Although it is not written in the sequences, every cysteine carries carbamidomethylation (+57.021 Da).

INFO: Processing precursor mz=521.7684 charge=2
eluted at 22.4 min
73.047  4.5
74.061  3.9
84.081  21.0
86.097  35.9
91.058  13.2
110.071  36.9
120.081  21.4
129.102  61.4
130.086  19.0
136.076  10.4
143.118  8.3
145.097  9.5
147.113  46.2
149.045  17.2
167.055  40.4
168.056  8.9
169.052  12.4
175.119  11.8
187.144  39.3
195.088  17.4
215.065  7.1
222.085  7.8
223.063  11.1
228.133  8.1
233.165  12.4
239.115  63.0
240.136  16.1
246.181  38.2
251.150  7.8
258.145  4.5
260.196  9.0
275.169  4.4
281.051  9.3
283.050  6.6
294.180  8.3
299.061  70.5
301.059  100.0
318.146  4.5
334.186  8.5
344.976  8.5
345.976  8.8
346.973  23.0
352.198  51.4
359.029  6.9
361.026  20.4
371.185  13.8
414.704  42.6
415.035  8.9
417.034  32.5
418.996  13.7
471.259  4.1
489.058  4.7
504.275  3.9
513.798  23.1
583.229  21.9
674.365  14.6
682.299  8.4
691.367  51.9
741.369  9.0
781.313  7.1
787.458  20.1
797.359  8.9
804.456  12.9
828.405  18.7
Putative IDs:
#1 TIHGICDVK 0.90
Modified residues: only the fixed ones
Monoisotopic mass: 1041.5277 Da
Precursor error: -5.2 ppm
Matched intensity: 34%
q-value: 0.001
Source protein: Vitellogenin domain-containing protein (A0A7M7G6M5)
Position in protein: 172-180
Protein's organism: Nasonia vitripennis
Order not shown by the fragments: T1-I2, G4-D7
Assignments: 147.113 (y1) | 246.181 (y2) | 828.405 (y7) | 414.704 (y7²⁺) | 352.198 (b3) | 797.359 (b7) | 129.102 (y1-H2O) | 130.086 (y1-NH3) | 334.186 (b3-H2O) | 74.061 (a1) | 187.144 (a2) | 84.081 (immonium K-NH3) | 86.097 (immonium L/I) | 110.071 (immonium H)

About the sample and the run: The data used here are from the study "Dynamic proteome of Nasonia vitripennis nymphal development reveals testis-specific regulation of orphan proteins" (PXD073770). The specimen is from Nasonia vitripennis. The digestion used trypsin. The instrument was Q Exactive HF.